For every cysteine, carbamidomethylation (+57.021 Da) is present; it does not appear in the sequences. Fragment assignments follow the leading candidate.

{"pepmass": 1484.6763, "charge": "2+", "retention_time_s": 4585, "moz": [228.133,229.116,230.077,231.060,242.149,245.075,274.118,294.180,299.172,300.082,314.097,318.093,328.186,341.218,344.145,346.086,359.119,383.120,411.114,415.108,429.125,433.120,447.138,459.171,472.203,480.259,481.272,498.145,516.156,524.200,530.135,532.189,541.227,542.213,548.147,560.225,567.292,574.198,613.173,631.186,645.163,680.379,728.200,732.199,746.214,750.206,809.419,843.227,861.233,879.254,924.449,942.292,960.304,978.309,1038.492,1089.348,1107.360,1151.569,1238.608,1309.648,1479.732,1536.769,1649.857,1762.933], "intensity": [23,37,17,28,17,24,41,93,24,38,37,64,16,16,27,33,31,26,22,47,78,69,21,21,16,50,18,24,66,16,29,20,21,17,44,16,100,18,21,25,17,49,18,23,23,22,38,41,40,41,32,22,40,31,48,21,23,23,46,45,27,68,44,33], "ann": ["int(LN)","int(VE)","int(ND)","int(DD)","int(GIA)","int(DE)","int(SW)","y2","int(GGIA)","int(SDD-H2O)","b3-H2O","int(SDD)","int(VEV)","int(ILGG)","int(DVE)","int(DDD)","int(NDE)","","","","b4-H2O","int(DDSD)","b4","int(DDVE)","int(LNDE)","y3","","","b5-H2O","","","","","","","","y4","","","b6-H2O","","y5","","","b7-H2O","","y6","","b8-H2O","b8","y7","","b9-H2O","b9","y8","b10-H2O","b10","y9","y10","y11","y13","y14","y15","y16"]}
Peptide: ESDDSDDDVEVILGGIASLNDELSWFK
Probability: 99%
Monoisotopic mass: 2967.3509 Da
Matched intensity: 78%
Backbone bonds with an ion: 18 of 26
Order not fixed by the main ion series: E1-D4, S5-D8, G15-I16, F26-K27

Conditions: The peptides come from proteins digested with trypsin. The data were collected using HCD fragmentation.